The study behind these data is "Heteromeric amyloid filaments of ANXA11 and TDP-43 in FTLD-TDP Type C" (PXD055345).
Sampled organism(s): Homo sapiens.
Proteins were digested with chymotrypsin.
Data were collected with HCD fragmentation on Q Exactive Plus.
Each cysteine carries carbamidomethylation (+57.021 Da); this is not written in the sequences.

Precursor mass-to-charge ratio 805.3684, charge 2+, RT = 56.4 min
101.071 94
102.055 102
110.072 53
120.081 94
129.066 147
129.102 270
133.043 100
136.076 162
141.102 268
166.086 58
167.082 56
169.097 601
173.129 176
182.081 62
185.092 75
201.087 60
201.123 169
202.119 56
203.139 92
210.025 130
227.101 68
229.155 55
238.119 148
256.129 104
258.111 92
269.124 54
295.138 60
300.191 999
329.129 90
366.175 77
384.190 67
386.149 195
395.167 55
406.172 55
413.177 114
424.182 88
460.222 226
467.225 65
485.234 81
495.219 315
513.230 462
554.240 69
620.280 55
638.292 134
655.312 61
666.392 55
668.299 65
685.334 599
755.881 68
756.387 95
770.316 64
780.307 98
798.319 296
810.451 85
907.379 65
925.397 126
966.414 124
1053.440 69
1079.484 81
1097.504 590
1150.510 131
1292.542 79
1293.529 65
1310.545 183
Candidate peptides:
* GAEPSAPGGGGSPGACPAL [very likely]
Chemical formula: C66H104N20O25S
Theoretical neutral mass: 1608.7202 Da
Share of listed intensity explained: 69%
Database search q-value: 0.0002
Protein: Reticulon-3 (RTN3, O95197)
Position in protein: 19-37
Observed mass: 1608.722 Da
Peak identities:
- y2, 203.139
- y3, 300.191
- y4, 460.222
- y7, 685.334
- y13, 1097.504
- b2, 129.066
- b3, 258.111
- b6, 513.230
- b12, 925.397
- b14, 1079.484
- b15, 1150.510
- b16, 1310.545
- b5-H2O, 424.182
- b6-H2O, 495.219
- b16-H2O, 1292.542
- a2, 101.071
- a6, 485.234
- internal AP-CO, 141.102
- internal PS-H2O, 167.082
- internal AP, 169.097
- internal PS, 185.092
- internal AE, 201.087
- internal EP, 227.101
- internal PSA-H2O, 238.119
- internal PSA, 256.129
- internal PGGG, 269.124
- internal ACP, 329.129
- internal PGAC, 386.149
- internal PGGGGS, 413.177
- internal PSAPGG, 467.225
- internal PGACPA, 554.240
- imm(E), 102.055
- imm(C(cam)), 133.043